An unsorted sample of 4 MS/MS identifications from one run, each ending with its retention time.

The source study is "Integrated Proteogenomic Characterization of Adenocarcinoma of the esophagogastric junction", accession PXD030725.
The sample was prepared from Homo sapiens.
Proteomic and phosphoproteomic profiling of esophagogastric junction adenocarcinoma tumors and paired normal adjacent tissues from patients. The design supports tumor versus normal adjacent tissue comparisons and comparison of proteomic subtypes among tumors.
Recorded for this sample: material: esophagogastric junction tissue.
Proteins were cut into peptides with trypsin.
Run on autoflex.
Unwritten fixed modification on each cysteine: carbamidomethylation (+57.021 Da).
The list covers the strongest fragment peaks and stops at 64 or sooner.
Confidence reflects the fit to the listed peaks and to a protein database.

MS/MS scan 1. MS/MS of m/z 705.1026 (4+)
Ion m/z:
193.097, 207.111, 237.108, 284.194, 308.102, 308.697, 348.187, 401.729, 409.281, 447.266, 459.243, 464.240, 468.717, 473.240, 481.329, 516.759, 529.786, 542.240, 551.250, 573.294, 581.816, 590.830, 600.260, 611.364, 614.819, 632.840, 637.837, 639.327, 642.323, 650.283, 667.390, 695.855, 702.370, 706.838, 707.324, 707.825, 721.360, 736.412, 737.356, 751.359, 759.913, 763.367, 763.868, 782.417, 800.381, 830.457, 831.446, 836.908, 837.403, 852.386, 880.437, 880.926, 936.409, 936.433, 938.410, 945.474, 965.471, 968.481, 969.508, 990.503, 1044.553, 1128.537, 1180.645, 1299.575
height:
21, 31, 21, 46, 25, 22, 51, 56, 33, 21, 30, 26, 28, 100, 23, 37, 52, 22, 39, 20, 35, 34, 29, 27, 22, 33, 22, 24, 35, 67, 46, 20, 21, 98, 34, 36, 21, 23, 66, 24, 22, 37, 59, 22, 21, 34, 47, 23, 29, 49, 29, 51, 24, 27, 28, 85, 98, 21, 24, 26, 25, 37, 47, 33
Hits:
- RKPVEGYDISFLITN[Deamidated]FHTEQMYK - 95%
Peak annotations: [(936.433, "y7"), (468.717, "y7++"), (542.240, "y8++ +F"), (1299.575, "y10 +TN[Deamidated]"), (650.283, "y10++"), (706.838, "y11++ +I"), (763.367, "y12++ +L"), (836.908, "y13++ +F"), (880.437, "y14++ +S"), (481.329, "b4"), (667.390, "b6 +EG"), (830.457, "b7 +Y"), (945.474, "b8 +D"), (473.240, "b8++"), (529.786, "b9++ +I"), (573.294, "b10++ +S"), (759.913, "b13++ +FLI"), (464.240, "b8-H2O++"), (637.837, "b11-H2O++"), (763.868, "y12++ iso1"), (837.403, "y13++ iso1")]
Recorded at 65.8 min

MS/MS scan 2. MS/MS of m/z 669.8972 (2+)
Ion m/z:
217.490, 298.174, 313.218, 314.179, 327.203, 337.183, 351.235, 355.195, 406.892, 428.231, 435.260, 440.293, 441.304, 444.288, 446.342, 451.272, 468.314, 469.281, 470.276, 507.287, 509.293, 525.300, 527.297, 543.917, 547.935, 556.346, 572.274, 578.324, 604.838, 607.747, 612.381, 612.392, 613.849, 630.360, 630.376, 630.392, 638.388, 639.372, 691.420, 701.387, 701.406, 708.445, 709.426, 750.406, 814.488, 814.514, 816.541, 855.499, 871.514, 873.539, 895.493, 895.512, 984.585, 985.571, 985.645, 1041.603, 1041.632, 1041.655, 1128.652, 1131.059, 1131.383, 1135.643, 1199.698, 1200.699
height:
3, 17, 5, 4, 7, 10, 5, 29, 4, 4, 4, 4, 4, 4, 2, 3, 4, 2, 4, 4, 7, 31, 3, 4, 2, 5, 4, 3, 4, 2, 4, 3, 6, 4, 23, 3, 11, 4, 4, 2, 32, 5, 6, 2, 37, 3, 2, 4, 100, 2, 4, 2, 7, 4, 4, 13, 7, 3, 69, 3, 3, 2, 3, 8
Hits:
- [Delta:H(2)C(2)]-IASGLGLAWIVGR - 90%
Peak annotations: [(444.288, "y4"), (630.376, "y5 +W"), (701.406, "y6 +A"), (814.488, "y7 +L"), (871.514, "y8 +G"), (984.585, "y9 +L"), (1041.632, "y10 +G"), (1128.652, "y11 +S"), (1199.698, "y12 +A"), (298.174, "b3 +[Delta:H(2)C(2)]-IAS"), (355.195, "b4 +G"), (525.300, "b6 +LG"), (638.388, "b7 +L"), (709.426, "b8 +A"), (895.512, "b9 +W"), (314.179, "y3-NH3"), (337.183, "b4-H2O"), (507.287, "b6-H2O"), (691.420, "b8-H2O"), (327.203, "a4"), (428.231, "int. GLAW"), (470.276, "int. AWIV")]
Recorded at 87.2 min

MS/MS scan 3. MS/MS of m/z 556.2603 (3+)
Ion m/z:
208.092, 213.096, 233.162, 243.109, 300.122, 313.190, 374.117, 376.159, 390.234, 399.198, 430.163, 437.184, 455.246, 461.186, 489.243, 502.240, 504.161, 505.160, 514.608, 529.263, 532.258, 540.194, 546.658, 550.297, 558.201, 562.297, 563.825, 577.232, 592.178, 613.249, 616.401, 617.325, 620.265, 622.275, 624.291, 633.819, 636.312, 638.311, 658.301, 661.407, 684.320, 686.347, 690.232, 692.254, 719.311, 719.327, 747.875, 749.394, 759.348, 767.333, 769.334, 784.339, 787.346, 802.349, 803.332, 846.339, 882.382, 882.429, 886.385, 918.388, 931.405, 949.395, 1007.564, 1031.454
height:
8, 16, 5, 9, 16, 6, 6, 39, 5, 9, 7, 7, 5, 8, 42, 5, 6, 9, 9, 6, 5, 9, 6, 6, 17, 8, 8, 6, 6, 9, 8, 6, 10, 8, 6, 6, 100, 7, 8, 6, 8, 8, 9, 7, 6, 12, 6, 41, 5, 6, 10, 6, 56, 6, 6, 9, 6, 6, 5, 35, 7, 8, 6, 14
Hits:
- TKPSDEEMLFIYGH - 99%
Peak annotations: [(213.096, "y2 +GH"), (376.159, "y3 +Y"), (489.243, "y4 +I"), (636.312, "y5 +F"), (749.394, "y6 +L"), (719.327, "y12++"), (529.263, "b5"), (658.301, "b6 +E"), (787.346, "b7 +E"), (918.388, "b8 +M"), (1031.454, "b9 +L"), (769.334, "b7-H2O"), (759.348, "a7"), (374.117, "int. DEE"), (505.160, "int. DEEM"), (558.201, "int. PSDEE")]
Recorded at 52.2 min

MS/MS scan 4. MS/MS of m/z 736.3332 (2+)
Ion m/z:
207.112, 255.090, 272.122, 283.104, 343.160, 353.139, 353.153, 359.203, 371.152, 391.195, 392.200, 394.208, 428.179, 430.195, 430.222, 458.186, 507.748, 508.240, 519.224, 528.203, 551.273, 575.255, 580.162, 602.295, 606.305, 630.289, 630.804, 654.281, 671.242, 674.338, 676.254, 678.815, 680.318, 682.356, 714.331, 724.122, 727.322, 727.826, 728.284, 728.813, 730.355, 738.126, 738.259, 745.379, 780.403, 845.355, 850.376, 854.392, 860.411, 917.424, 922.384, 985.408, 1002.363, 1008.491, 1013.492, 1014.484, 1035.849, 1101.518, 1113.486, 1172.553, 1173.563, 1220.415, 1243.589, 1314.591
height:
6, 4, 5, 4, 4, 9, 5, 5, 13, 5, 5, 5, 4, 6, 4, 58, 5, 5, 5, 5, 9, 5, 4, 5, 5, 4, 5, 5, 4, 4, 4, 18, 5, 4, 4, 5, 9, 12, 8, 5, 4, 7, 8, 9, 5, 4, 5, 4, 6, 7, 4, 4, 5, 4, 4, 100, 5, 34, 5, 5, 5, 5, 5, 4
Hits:
- DPSASPGDAGEQ[Deamidated]AIR - 90%
Peak annotations: [(674.338, "y6"), (745.379, "y7 +A"), (860.411, "y8 +D"), (917.424, "y9 +G"), (1014.484, "y10 +P"), (507.748, "y10++"), (1101.518, "y11 +S"), (1172.553, "y12 +A"), (630.289, "y13++ +S"), (678.815, "y14++ +P"), (371.152, "b4"), (458.186, "b5 +S"), (353.139, "b4-H2O"), (272.122, "a3"), (343.160, "a4"), (727.322, "prec-H2O++"), (727.826, "prec-NH3++"), (1173.563, "y12 iso1")]
Recorded at 20.5 min